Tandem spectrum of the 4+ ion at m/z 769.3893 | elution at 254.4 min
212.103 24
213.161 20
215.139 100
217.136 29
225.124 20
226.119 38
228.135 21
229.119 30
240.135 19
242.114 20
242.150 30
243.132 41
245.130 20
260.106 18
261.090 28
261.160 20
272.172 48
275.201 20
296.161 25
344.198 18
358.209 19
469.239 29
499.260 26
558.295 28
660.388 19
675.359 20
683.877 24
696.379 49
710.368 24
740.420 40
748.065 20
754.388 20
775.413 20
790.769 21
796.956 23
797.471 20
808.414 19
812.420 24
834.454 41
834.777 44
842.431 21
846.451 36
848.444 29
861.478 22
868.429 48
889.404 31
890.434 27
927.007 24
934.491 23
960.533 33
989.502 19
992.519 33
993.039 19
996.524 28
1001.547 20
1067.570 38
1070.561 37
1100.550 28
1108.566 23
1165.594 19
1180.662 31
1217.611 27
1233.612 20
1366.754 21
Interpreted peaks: {"215.139": "a2", "225.124": "b2-H2O", "228.135": "y4-NH3²⁺", "243.132": "b2", "296.161": "b3-H2O", "358.209": "y3-NH3", "675.359": "y13-NH3²⁺", "683.877": "y13²⁺", "696.379": "y6", "740.420": "y14²⁺", "796.956": "y15²⁺", "861.478": "y16²⁺", "868.429": "y8", "927.007": "y17²⁺", "992.519": "y18²⁺", "996.524": "y9", "1067.570": "y10", "1100.550": "y20²⁺", "1180.662": "y11", "1366.754": "y13"}
Candidates, best first:
* EIASTLMESEMMEILSVLAKGDHSPVTR | 0.90
Chemical formula: C130H220N34O45S3 | Error: +4.8 ppm | Matched intensity: 37% | Bond coverage: 13 of 27 | Organism: Homo sapiens | Neutral mass: 3073.528 Da | Order not shown by the fragments: E1-I2, A3-E8, S9-E10, S16-V17, G21-D22, H23-R28

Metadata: Sample from Homo sapiens. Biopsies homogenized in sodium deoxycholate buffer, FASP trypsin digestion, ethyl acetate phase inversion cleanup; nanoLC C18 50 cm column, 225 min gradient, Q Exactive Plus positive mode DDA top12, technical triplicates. Conditions of this sample: material: colon mucosa biopsy (sigmoid); clinical group: ulcerative colitis (non-inflamed tissue); method: nanoLC C18, Q Exactive Plus, positive DDA, label-free. Proteolytic enzyme: trypsin. Fragmentation by HCD.